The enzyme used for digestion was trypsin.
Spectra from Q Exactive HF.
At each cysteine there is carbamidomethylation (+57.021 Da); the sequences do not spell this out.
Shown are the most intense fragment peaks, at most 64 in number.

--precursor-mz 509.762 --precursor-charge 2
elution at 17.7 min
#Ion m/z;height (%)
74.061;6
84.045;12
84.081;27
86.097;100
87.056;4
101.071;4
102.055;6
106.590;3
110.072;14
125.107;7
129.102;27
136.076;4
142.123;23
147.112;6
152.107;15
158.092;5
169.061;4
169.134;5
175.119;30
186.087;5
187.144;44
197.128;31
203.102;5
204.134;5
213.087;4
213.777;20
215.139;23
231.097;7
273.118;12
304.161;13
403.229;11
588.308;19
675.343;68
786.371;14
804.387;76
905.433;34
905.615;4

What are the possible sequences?
LTESGQVER
Conf.: near certain, 99%

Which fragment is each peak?
| m/z | ion |
|---|---|
| 74.061 | immonium T |
| 84.045 | immonium E-H2O |
| 86.097 | immonium L/I |
| 101.071 | immonium Q |
| 102.055 | immonium E |
| 158.092 | y1-NH3 |
| 175.119 | y1 |
| 186.087 | internal GQ |
| 187.144 | a2 |
| 197.128 | b2-H2O |
| 203.102 | internal TE-CO |
| 213.087 | internal TE-H2O |
| 215.139 | b2 |
| 231.097 | internal TE |
| 273.118 | internal SGQ |
| 304.161 | y2 |
| 403.229 | y3 |
| 588.308 | y5 |
| 675.343 | y6 |
| 786.371 | y7-H2O |
| 804.387 | y7 |
| 905.433 | y8 |

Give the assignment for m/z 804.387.
m/z 804.387 is due to y7, that is, the last 7 residues (ESGQVER), charge 1+.

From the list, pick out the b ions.
b2.